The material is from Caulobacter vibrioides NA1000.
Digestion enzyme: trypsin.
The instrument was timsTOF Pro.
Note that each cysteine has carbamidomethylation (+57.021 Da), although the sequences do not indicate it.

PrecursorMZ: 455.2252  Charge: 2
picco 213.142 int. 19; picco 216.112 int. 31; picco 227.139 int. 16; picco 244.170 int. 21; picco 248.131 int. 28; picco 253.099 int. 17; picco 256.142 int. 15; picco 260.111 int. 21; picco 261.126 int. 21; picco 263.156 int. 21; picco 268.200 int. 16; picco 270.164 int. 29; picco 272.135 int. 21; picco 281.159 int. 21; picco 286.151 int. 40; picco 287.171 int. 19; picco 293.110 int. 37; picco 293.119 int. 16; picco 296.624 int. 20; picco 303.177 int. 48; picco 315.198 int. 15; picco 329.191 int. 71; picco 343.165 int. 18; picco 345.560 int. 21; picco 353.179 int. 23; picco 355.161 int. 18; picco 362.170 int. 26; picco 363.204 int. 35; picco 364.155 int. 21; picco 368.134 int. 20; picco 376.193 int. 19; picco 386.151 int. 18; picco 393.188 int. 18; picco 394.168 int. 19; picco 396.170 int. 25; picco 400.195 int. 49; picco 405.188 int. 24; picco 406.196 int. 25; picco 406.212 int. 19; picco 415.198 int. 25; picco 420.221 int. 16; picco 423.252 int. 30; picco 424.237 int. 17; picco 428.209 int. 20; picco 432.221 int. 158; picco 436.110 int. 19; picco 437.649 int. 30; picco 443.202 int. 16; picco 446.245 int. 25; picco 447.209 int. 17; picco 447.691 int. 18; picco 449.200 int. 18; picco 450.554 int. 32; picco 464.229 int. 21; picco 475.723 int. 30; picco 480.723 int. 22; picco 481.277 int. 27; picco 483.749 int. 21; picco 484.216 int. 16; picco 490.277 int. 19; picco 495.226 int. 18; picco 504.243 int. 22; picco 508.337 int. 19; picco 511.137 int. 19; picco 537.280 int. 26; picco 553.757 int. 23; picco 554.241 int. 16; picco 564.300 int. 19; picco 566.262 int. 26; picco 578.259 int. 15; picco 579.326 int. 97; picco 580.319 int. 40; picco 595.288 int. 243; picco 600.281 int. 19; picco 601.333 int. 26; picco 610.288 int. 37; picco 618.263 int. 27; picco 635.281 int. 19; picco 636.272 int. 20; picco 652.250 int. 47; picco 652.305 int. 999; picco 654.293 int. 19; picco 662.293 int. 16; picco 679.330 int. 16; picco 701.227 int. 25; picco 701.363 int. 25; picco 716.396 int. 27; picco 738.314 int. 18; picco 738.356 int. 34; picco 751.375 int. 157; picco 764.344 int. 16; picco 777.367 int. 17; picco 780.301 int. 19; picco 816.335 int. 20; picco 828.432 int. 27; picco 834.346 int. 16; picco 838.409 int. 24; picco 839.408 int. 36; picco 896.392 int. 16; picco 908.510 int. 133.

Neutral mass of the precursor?
The value is 908.436 Da, the product of (m/z − 1.00728) and 2.

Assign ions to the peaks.
y3+ +AGR (303.177); y4+ +E (432.221); y5+ +Y (595.288); y6+ +G (652.305); y7+ +V (751.375); y7++ (376.193); y8+ +S (838.409); y3-NH3+ (286.151); y4-NH3+ (415.198); y5-NH3+ (578.259); y6-NH3+ (635.281)

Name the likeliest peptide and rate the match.
1. ASVGYEAGR 99%

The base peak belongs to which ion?
It is y6+ at m/z 652.305: the last 6 residues (GYEAGR), charge 1+.

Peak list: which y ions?
y3, y4, y5, y6, y7 and y8.

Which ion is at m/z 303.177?
At m/z 303.177: y3+, corresponding to the last 3 residues (AGR), charge 1+.